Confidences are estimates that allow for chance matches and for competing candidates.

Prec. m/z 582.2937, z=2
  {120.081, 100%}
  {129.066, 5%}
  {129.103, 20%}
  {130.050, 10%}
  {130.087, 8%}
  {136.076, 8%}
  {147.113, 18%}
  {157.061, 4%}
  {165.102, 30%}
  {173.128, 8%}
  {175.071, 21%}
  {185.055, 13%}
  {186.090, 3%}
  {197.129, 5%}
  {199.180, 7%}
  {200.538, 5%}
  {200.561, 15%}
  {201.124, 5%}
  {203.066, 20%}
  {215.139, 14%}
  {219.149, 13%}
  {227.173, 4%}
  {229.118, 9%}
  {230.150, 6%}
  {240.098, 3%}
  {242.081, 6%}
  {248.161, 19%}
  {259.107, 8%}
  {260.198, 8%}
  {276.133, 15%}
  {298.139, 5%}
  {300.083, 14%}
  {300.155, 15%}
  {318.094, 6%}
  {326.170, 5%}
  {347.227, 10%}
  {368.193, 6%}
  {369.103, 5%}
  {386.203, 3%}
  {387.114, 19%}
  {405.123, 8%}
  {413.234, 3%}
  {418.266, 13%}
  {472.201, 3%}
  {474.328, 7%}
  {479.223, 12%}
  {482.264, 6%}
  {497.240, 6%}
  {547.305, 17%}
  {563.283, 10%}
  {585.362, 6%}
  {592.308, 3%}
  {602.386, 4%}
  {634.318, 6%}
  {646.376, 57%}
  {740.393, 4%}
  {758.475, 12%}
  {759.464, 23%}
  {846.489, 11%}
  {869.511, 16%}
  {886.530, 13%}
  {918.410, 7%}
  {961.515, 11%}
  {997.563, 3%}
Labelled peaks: 147.113 = y1 +K | 248.161 = y2 +T | 347.227 = y3 +V | 418.266 = y4 +A | 547.305 = y5 +E | 646.376 = y6 +V | 759.464 = y7 +I | 846.489 = y8 +S | 961.515 = y9 +D | 203.066 = b2 +DS | 318.094 = b3 +D | 405.123 = b4 +S | 129.103 = y1-H2O | 130.087 = y1-NH3 | 230.150 = y2-H2O | 185.055 = b2-H2O | 300.083 = b3-H2O | 387.114 = b4-H2O | 175.071 = a2 | 300.155 = int(VEA)
Ranking:
#1 DSDSIVEAVTK, probability 99%
Modifications: none
Chemical formula: C48H82N12O21
Theoretical neutral mass: 1162.5717 Da
Share of listed intensity explained: 43%
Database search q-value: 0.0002
Precursor neutral mass: 1162.573 Da
Order not fixed by the main ion series: D1-S2
Likely interfering peptide: FQQGVQTLLK (2+, m/z 581.34): 260.198 = y2 | 276.133 = b2 | 474.328 = y4 | 602.386 = y5 | 758.475 = y7 | 886.530 = y8

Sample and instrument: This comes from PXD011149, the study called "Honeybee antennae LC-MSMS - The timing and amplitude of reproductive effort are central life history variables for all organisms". The sample was sourced from Apis mellifera. The protein sample was treated with trypsin for digestion. Spectra from Q Exactive.